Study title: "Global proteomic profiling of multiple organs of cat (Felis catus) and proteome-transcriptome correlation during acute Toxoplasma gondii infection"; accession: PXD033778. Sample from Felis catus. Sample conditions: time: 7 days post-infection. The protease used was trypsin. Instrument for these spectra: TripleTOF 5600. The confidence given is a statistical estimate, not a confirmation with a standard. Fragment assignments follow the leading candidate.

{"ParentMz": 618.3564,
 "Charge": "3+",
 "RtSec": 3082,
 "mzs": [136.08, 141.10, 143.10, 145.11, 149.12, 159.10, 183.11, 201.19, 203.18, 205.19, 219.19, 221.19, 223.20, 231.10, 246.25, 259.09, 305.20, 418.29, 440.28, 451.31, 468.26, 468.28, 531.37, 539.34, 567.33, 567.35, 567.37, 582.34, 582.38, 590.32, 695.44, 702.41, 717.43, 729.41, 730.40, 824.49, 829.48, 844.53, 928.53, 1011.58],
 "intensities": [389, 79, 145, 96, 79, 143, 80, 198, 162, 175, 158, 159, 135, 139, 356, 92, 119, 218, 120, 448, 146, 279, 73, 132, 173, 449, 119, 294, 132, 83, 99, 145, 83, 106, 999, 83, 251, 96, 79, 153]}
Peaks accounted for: Y immonium = 136.08; a1 = 440.28; y1 = 451.31; b1 = 468.28; a2 = 539.34; b2 = 567.35; y3 = 695.44; a3 = 702.41; b3 = 730.40; y4 = 824.49; b4 = 829.48; b5 = 928.53; b6-H2O = 1011.58
Best match: [iTRAQ8plex]-YVYVVTELMK[iTRAQ8plex]
Match confidence: 99%
PTMs: an iTRAQ 8-plex tag on the N-terminus and an iTRAQ 8-plex tag on K10
Chemical formula: C73[13C]14H141N17[15N]2O22S
Calculated mass: 1852.0630 Da
Matched intensity: 49%
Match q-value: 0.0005
Source protein: Ribosomal protein S6 kinase (EIF1AX, A0ABI7VY58)
Location: 488-497
Organism: Felis catus
Precursor neutral mass: 1852.047 Da
Order taken from the database: L8-M9